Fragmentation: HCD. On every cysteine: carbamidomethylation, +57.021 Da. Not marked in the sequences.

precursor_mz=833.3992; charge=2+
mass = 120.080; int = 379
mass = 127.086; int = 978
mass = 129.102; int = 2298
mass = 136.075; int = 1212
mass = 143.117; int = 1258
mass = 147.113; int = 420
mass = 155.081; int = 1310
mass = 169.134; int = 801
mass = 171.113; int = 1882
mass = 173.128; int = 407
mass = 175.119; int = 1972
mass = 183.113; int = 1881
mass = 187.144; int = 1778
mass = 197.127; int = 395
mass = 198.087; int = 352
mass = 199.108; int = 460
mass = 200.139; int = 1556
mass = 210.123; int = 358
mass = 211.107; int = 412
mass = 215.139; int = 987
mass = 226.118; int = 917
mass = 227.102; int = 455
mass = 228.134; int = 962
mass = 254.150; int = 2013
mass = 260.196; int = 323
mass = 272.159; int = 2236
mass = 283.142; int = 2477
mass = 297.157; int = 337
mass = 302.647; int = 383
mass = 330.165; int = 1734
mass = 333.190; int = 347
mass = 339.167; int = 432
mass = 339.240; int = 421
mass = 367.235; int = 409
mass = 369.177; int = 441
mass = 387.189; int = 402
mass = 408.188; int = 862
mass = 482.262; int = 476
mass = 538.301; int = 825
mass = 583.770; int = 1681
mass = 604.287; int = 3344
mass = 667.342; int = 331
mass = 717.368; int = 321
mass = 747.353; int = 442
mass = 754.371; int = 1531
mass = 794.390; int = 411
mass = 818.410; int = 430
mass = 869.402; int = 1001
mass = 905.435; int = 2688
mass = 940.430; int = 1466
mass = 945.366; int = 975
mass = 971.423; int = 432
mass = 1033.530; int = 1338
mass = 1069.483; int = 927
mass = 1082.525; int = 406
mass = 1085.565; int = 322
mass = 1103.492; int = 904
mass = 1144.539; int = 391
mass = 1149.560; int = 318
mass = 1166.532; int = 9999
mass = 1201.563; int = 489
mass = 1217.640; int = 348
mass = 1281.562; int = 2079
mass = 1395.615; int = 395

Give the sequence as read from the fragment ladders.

At charge 2+, a precursor m/z of 833.3992 gives a neutral mass of 1664.784 Da.

Beginning at water plus a proton (19.018), read the y ions from the C-terminus:
y1 175.119: +156.101 = R
y ion 538.301: +363.182 = residues not identified by this step
y ion 667.342: +129.041 = E
y ion 754.371: +87.029 = S
y ion 869.402: +115.031 = D
y ion 940.430: +71.028 = A
y ion 1069.483: +129.053 = E
y ion 1166.532: +97.049 = P
y ion 1281.562: +115.030 = D
Between the last y ion and the whole peptide (MH+): 384.23 = residues not identified by this step

b ions in order from the N-terminus, measured from a proton (1.007):
b2 171.113: +170.106 = a gap consistent with A + V, or G + L/I
b3 272.159: +101.046 = T

Across the two ladders, b 272.159 to the complement of y 1281.562: 113.08 = L/I

Combined: (170.106 Da)TLDPEADSE(363.182 Da)R. These steps give only the mass of each gap. Mass does not tell L from I, so L stands for either.

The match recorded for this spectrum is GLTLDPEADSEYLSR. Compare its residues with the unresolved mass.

The gap of 170.106 is GL, calculated 170.106.
The gap of 363.182 is YLS, calculated 363.179.
Its calculated mass is 1664.789 Da, and the precursor gives 1664.784.

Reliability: firm, 99%
Marked peaks: {"175.119": "y1", "538.301": "y4", "667.342": "y5", "754.371": "y6", "869.402": "y7", "940.430": "y8", "1069.483": "y9", "1166.532": "y10", "583.770": "y10^2+", "1281.562": "y11", "171.113": "b2", "272.159": "b3", "254.150": "b3-H2O", "367.235": "b4-H2O", "482.262": "b5-H2O", "143.117": "a2", "187.144": "internal LT-CO", "197.127": "internal LT-H2O", "199.108": "internal PE-CO", "215.139": "internal LT", "227.102": "internal PE", "330.165": "internal TLD", "136.075": "Y immonium"}